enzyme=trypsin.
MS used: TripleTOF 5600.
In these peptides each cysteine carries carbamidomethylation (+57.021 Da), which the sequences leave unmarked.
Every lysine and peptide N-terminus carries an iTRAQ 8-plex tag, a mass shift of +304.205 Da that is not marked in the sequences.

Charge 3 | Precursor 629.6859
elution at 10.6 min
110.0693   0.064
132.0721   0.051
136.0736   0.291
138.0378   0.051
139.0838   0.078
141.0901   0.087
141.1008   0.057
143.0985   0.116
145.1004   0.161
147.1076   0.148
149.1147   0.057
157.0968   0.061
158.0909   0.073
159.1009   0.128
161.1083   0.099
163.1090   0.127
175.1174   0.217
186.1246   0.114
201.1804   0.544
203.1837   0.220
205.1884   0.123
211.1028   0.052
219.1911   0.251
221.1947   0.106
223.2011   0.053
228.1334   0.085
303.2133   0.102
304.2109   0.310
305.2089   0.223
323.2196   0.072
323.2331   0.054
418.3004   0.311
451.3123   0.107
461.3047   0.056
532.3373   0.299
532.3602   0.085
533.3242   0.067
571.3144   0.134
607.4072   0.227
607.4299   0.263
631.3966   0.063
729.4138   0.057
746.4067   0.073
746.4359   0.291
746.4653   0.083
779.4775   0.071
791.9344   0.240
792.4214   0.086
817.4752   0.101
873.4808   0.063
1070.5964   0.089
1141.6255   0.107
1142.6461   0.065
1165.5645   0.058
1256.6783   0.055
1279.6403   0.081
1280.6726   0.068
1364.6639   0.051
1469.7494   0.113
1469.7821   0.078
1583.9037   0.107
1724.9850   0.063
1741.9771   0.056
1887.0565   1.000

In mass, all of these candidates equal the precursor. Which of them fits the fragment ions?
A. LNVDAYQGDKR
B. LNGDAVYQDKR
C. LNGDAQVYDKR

Choose A, LNVDAYQGDKR. Matched fragment ions of the b and y series: 14 for A, 6 for B and 6 for C.

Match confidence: 0.99
Assignments:
  136.0736 imm. Y
  158.0909 y1-NH3+
  175.1174 y1+
  304.2109 y2++
  418.3004 b1+
  532.3373 b2+
  571.3144 y7++
  607.4299 y2+
  631.3966 b3+
  729.4138 b4-NH3+
  746.4359 b4+
  779.4775 y4+
  817.4752 b5+
  1070.5964 y6+
  1141.6255 y7+
  1256.6783 y8+
  1469.7494 y10+
  1887.0565 precursor+